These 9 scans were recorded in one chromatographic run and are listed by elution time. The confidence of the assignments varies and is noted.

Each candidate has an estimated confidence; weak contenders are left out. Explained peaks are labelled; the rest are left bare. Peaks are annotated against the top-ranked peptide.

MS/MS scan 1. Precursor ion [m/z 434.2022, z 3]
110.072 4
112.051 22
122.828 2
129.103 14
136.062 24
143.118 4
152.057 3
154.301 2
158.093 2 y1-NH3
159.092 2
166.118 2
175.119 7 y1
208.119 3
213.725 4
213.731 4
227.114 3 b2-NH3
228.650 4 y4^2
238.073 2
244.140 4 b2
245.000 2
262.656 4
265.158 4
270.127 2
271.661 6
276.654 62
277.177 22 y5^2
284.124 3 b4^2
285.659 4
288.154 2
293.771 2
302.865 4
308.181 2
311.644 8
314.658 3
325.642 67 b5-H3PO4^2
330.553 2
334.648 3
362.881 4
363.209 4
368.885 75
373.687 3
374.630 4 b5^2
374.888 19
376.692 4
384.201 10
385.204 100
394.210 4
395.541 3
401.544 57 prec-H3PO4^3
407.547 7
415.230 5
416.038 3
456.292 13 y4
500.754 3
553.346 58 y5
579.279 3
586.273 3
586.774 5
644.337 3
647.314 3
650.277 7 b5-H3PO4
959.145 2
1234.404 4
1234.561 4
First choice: SRS(ph)RT(ph)PPAIR 95%
Calculated mass: 1299.5850 Da
Precursor mass error: -0.2 ppm
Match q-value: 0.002
Species: Homo sapiens

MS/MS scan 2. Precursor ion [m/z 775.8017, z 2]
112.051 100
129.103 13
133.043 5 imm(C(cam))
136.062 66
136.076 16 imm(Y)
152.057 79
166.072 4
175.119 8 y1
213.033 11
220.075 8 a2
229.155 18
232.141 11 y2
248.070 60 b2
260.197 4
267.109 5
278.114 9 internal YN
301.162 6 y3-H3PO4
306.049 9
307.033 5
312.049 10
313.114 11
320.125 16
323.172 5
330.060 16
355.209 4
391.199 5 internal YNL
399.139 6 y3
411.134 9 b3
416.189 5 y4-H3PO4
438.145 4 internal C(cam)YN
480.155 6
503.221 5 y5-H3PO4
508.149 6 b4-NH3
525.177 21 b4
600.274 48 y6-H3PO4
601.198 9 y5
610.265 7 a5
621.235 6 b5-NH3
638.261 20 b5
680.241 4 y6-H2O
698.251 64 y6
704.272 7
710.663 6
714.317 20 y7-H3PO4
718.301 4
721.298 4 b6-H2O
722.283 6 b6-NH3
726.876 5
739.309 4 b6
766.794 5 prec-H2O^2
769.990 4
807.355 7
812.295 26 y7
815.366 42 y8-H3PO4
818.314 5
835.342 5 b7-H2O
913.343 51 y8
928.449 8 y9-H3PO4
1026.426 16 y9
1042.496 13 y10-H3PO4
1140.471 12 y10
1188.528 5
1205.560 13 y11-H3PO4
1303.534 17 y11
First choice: SC(cam)YNLTNPSDS(ph)GR 99%
Calculated mass: 1549.5868 Da
Precursor mass error: +1.3 ppm
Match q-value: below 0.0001
Species: Homo sapiens

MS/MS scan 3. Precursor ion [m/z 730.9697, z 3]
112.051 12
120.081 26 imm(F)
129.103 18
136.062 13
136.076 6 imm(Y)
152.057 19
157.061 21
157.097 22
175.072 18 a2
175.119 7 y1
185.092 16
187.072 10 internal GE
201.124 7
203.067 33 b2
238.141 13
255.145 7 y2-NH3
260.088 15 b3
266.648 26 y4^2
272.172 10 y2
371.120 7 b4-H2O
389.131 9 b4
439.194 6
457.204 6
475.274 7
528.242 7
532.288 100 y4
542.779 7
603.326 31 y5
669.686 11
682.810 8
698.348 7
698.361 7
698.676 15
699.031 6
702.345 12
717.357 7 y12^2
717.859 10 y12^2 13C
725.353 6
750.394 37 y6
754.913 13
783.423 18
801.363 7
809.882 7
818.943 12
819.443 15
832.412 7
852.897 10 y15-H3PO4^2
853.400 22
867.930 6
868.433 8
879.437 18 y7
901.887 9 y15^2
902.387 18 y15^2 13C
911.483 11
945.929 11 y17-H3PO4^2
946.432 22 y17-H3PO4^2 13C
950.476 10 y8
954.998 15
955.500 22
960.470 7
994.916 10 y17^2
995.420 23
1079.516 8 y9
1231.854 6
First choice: SDGESDS(ph)PEKEAEFAPYPR 90%; or SDGES(ph)DSPEKEAEFAPYPR 5%
Calculated mass: 2189.8790 Da
Precursor mass error: +3.8 ppm
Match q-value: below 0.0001
Species: Homo sapiens

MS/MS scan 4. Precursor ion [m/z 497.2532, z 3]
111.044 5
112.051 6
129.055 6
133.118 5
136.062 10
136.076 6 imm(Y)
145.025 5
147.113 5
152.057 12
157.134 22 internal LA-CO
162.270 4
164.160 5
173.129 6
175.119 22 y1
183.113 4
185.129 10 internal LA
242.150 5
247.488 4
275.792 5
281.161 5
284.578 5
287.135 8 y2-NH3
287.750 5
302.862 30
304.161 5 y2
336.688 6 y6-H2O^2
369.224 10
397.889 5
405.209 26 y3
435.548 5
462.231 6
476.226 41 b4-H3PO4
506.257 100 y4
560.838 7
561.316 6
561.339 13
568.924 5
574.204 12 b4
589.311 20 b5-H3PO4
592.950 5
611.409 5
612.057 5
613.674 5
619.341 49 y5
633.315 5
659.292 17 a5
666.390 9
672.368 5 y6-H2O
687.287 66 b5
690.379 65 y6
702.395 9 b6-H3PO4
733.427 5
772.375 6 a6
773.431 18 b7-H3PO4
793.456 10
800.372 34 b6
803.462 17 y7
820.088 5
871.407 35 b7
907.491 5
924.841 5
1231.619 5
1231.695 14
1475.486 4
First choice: RS(ph)SYLLAITTER 55%; or RSS(ph)YLLAITTER 40%
Species: Homo sapiens

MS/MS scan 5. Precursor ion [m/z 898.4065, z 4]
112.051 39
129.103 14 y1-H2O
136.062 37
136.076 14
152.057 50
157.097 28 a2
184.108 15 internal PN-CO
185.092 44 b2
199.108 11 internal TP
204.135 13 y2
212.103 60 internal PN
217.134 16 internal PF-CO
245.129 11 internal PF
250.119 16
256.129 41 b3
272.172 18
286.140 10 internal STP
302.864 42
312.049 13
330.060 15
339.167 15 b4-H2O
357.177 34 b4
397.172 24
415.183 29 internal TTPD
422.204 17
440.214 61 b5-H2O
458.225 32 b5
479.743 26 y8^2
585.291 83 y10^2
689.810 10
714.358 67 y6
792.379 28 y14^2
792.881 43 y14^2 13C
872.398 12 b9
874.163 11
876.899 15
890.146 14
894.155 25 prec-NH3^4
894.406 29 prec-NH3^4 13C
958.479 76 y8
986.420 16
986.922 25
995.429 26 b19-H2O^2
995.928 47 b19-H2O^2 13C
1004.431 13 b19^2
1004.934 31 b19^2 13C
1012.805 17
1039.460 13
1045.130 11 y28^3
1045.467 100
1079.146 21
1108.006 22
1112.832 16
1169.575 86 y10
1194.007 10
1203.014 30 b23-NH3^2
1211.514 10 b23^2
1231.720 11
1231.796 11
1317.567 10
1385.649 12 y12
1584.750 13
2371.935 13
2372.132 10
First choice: SPATTPDTTPART(ph)PTDESTPTSEPNPFPFHEGK 40%; or SPATTPDTTPARTPTDEST(ph)PTSEPNPFPFHEGK 15%; or SPATTPDTTPARTPTDES(ph)TPTSEPNPFPFHEGK 15%; or SPATTPDTTPARTPT(ph)DESTPTSEPNPFPFHEGK 10%

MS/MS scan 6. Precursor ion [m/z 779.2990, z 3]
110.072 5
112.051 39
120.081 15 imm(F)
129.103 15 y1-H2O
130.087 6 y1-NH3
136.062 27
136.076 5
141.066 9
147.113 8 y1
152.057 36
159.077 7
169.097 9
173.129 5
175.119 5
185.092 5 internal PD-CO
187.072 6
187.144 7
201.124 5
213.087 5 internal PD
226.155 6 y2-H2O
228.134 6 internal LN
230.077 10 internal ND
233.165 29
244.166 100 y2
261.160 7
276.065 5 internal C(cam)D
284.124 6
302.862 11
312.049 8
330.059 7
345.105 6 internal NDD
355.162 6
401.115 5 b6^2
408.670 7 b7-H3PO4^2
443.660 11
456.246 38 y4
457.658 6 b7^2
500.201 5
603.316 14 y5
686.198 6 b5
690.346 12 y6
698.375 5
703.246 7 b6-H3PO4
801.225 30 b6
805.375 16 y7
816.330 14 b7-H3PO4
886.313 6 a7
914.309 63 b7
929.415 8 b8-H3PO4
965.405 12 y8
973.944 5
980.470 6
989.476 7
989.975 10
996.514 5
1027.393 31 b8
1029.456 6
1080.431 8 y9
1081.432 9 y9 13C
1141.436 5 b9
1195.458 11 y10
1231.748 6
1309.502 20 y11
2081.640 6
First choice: SRS(ph)C(cam)DDLLNDDC(cam)DSFPDPK 70%; or S(ph)RSC(cam)DDLLNDDC(cam)DSFPDPK 30%
Species: Homo sapiens

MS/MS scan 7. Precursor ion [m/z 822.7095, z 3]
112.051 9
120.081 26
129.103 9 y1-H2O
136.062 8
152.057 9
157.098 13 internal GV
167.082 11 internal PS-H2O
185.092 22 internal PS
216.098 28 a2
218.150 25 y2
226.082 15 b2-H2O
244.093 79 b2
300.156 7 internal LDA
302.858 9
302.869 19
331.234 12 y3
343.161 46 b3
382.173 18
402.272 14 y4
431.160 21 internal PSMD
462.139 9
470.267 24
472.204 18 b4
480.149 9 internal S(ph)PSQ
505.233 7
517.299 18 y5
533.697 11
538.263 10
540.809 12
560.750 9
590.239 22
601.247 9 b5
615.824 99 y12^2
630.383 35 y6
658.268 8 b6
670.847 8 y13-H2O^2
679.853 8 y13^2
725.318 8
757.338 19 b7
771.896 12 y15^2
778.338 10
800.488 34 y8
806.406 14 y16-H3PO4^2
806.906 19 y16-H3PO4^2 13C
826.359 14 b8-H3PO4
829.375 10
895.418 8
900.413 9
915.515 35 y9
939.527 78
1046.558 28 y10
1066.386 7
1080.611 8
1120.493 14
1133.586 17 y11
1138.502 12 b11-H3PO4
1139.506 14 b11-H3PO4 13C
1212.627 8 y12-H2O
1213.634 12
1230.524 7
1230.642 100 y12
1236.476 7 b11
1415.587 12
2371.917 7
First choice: NEVEEGVS(ph)PSQPSMDGILDAIAK 99%
Calculated mass: 2465.1033 Da
Precursor mass error: +1.4 ppm
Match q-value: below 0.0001
Species: Homo sapiens

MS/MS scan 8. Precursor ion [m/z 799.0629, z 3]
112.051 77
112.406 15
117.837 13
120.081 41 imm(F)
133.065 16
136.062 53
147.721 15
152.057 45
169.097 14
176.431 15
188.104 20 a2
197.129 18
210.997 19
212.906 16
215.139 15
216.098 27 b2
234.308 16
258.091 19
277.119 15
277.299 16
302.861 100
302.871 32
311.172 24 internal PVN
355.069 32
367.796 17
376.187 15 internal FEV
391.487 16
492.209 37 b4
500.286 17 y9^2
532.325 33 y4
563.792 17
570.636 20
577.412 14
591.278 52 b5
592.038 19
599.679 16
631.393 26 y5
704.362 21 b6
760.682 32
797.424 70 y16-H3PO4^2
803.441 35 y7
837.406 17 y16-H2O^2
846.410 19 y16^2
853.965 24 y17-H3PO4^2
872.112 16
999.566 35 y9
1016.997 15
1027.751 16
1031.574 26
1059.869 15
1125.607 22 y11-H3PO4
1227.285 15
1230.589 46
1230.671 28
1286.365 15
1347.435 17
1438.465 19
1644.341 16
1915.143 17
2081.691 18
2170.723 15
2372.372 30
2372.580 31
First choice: NTFEVIPVNSAGS(ph)PVGDVPFIR 85%; or NTFEVIPVNS(ph)AGSPVGDVPFIR 5%
Calculated mass: 2394.1621 Da
Precursor mass error: +2.0 ppm
Species: Homo sapiens

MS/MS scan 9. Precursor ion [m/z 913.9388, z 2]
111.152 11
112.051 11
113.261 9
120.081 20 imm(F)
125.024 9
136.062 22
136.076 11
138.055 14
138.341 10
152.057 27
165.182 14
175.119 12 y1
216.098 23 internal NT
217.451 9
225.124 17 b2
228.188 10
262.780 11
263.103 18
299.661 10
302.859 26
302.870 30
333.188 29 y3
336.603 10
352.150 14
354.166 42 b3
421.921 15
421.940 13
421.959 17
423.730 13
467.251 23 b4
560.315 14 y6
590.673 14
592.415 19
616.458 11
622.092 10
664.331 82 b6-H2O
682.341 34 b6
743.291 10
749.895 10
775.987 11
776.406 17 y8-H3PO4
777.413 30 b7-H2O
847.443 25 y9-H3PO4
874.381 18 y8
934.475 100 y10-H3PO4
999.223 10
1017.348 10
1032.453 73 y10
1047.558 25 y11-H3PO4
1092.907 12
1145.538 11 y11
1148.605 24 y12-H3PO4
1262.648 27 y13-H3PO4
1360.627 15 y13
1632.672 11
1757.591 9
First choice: (pyro)-QIEINTISAS(ph)FGGLASR 99%
Calculated mass: 1825.8611 Da
Precursor mass error: +1.0 ppm
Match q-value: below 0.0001
Species: Homo sapiens

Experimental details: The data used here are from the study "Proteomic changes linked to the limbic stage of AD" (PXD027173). Species sampled: Homo sapiens. Experimental condition: material: brain tissue, entorhinal cortex; clinical group: Alzheimer's disease (Braak stage III-IV); extract: Fe(III)-IMAC phosphopeptide enrichment. The sample was digested using trypsin. Fragmentation by HCD; spectra measured on Q Exactive HF.